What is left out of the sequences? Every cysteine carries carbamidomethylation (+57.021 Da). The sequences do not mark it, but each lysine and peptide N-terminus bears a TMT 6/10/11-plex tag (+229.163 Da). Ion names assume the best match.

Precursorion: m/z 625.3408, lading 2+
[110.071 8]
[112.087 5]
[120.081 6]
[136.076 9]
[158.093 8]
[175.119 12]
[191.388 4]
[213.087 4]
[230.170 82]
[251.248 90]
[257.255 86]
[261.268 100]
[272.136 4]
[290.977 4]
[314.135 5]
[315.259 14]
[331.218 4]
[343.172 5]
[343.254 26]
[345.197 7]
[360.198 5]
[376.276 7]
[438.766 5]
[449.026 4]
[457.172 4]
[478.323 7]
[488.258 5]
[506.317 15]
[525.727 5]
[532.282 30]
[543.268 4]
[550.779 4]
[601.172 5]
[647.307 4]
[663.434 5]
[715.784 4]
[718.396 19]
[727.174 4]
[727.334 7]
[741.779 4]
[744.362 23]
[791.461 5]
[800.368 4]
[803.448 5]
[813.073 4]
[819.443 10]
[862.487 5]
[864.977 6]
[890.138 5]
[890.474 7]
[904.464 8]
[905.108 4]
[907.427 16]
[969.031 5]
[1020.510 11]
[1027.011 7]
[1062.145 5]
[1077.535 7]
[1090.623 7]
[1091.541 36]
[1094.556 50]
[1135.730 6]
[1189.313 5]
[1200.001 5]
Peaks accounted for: 175.12: y1, 360.20: y4, 532.28: y6, 647.31: y7, 744.36: y8, 907.43: y9, 343.25: b1, 506.32: b2, 718.40: b4, 819.44: b5, 890.47: b6, 158.09: y1-NH3, 272.14: y3-NH3, 343.17: y4-NH3, 727.33: y8-NH3, 315.26: a1, 478.32: a2, 862.49: a6, 314.14: int. PDT, 112.09: immonium R-NH3, 136.08: immonium Y, 230.17: intact tag
Interpretation: LYPDTAAGGR
Confidence: very strong, 99%
Next best: nothing close
Theoretical neutral mass: 1248.6665 Da | Share of listed intensity explained: 36% | Taxon: Mytilus galloprovincialis | Neutral mass: 1248.667 Da | Order not shown by the fragments: A7-G9

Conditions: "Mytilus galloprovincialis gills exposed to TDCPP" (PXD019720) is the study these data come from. Sample origin: Mytilus galloprovincialis. The sample: run type: fraction series; material: gills; mixed conditions: control, solvent control (acetone) and TDCPP 10 µg/L at 7 and 28 days; extract: high pH reversed-phase peptide fraction; fraction: fraction 3. Digestion protease: trypsin. Measurements were performed with LTQ Orbitrap Elite as the instrument.